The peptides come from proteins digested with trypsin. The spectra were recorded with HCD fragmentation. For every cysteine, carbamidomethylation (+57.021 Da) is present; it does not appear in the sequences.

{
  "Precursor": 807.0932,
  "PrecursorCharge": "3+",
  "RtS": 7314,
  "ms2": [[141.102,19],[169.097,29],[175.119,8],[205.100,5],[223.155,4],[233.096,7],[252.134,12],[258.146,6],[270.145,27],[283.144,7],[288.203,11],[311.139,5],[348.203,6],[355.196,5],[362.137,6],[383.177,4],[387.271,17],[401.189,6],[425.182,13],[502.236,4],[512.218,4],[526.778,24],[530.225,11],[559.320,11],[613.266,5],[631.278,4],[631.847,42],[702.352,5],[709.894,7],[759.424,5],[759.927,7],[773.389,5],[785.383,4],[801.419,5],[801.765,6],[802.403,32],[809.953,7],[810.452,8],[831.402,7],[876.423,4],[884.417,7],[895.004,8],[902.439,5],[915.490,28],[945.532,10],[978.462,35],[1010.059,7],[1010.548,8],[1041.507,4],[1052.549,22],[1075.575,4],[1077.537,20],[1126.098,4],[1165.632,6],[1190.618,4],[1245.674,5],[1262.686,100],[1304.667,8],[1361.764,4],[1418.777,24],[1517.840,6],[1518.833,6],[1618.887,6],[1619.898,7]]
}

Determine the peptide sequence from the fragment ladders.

For precursor m/z 807.0932 and charge 3+: neutral mass 2418.258 Da.

The y ladder begins at 19.018 (water plus a proton) and is read from the C-terminus:
y1 175.119: +156.101 = R
y2 288.203: +113.084 = L/I
y3 387.271: +99.068 = V
y5 559.320: +172.049 = a gap consistent with D + G
y7 802.403: +243.083 = a gap consistent with D + Q, or E + N, or G + W
y8 915.490: +113.087 = L/I
y9 1052.549: +137.059 = H
y10 1165.632: +113.083 = L/I
y11 1262.686: +97.054 = P
y12 1361.764: +99.078 = V
y13 1418.777: +57.013 = G
y14 1517.840: +99.063 = V
y15 1618.887: +101.047 = T
Difference between MH+ and the last y ion: 800.38 = an unassigned stretch

b ions in order from the N-terminus, measured from a proton (1.007):
b2 169.097: +168.090 = a gap consistent with A + P
b3 270.145: +101.048 = T
b4 401.189: +131.044 = M
b5 530.225: +129.036 = E
b6 631.278: +101.053 = T
b(n) 902.439: +271.161 = an unassigned stretch

Given the precursor mass, the b ion at 631.278 and the y ion at 1618.887 break bonds that are 170.11 apart: a gap consistent with A + V, or G + L/I

These singly charged ions give only part of the sequence: [168.090]TMET[170.11]TVGVPLHL[243.083][172.049]VLR. Mass does not tell L from I, so L stands for either.

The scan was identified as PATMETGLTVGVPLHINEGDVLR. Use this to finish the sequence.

168.090: PA, 168.090 by calculation
170.11: GL, 170.106 by calculation
243.083: NE, 243.086 by calculation
172.049: GD, 172.048 by calculation
Whole peptide: calculated 2418.258 Da, measured 2418.258.

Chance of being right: 99%
Assignments: a2+ 141.10, b2+ 169.10, y1+ 175.12, internal TM-CO 205.10, internal TM 233.10, b3-H2O+ 252.13, internal TVG 258.15, b3+ 270.15, y2+ 288.20, internal PLH 348.20, internal TME 362.14, b4-H2O+ 383.18, y3+ 387.27, b4+ 401.19, a5+ 502.24, b5-H2O+ 512.22, y9++ 526.78, b5+ 530.23, y5+ 559.32, b6-H2O+ 613.27, b6+ 631.28, y11++ 631.85, y13++ 709.89, y14++ 759.42, y14++ 13C 759.93, y7-NH3+ 785.38, precursor-NH3+++ 801.42, y7+ 802.40, y15++ 809.95, y15++ 13C 810.45, b9-H2O+ 884.42, y17++ 895.00, b9+ 902.44, y8+ 915.49, y18++ 945.53, y19++ 1010.06, y9+ 1052.55, y20++ 1075.58, y21++ 1126.10, y10+ 1165.63, y11-NH3+ 1245.67, y11+ 1262.69, y12+ 1361.76, y13+ 1418.78, y14+ 1517.84, y14+ 13C 1518.83, y15+ 1618.89, y15+ 13C 1619.90